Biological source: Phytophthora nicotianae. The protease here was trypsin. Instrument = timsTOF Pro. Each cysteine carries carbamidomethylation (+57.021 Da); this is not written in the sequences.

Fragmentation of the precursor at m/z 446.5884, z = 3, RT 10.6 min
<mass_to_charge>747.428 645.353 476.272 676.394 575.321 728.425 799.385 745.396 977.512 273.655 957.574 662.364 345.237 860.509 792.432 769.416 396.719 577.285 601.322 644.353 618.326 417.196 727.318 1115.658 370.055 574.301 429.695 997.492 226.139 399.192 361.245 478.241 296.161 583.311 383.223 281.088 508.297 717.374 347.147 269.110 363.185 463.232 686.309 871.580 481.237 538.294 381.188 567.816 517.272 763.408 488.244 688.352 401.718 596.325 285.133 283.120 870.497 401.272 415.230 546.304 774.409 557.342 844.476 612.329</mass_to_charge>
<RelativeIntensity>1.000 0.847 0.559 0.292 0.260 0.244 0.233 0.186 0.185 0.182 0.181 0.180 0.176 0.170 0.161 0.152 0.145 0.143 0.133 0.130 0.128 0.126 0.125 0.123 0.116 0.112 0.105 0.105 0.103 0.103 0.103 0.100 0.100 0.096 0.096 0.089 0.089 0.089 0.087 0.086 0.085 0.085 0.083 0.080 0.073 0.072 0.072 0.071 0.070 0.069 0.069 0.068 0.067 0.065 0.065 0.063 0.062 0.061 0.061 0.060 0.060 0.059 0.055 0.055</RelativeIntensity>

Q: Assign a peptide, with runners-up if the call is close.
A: KDHPIATVDTLK
Confidence: near certain

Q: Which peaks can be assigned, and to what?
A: {"296.161": "b5²⁺", "361.245": "y3", "381.188": "b3", "417.196": "TVDT internal", "463.232": "DHPI internal", "476.272": "y4", "478.241": "b4", "574.301": "b5-NH3", "596.325": "b11²⁺", "644.353": "b6-H2O", "662.364": "b6", "676.394": "y6", "745.396": "b7-H2O", "747.428": "y7", "763.408": "b7", "844.476": "b8-H2O", "860.509": "y8", "957.574": "y9", "977.512": "b9"}

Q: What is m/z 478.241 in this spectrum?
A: m/z 478.241, ion b4, the first 4 residues (KDHP), charge 1+.

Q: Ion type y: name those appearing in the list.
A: y3, y4, y6, y7, y8 and y9.

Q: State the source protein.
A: Eukaryotic translation initiation factor 2-alpha kinase 4 (AM588_10007960, A0A0W8DKG6), residues 57 to 68 (shared; other genes: 1).